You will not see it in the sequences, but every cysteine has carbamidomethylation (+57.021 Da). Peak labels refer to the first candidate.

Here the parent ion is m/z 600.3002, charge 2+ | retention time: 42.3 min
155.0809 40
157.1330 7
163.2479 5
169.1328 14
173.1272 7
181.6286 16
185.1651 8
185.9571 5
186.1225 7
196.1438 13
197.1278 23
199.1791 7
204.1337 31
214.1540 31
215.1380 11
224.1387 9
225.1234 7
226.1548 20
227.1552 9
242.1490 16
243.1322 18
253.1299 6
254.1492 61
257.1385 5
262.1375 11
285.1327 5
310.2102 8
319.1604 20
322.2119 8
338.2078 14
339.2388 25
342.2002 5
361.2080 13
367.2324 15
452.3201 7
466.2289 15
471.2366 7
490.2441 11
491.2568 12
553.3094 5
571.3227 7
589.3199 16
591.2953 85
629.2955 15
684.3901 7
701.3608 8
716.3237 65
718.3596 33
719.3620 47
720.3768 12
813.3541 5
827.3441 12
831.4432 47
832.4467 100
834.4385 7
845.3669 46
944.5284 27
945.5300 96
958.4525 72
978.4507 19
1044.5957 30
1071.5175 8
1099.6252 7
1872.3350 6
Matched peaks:
186.1225 y(2)-H2O
204.1337 y(2)
214.1540 a(2)
224.1387 b(2)-H2O
225.1234 b(2)-NH3
242.1490 b(2)
319.1604 y(3)
338.2078 b(3)-NH3
466.2289 y(4)
591.2953 prec-H2O++
629.2955 y(5)
716.3237 y(6)
845.3669 y(7)
958.4525 y(8)
978.4507 b(8)-H2O
Rank 1: QLLESYFDGK
P(correct): 99%
Mods: none
Chemical formula: C55H82N12O18
Mass error: -1.0 ppm
Intensity explained: 34%
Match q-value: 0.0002
Protein: Endoplasmic reticulum chaperone BiP (KAR2, P16474)
Location: 393-402
Neutral mass: 1198.586 Da

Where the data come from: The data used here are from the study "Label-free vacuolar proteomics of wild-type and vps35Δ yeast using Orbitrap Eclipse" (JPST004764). The specimen is from Saccharomyces cerevisiae. Experimental condition: strain: BY4741; material: isolated vacuoles; genotype: wild type; time: stationary phase. The proteins underwent trypsin digestion. Instrument = Orbitrap Eclipse; fragmentation = HCD.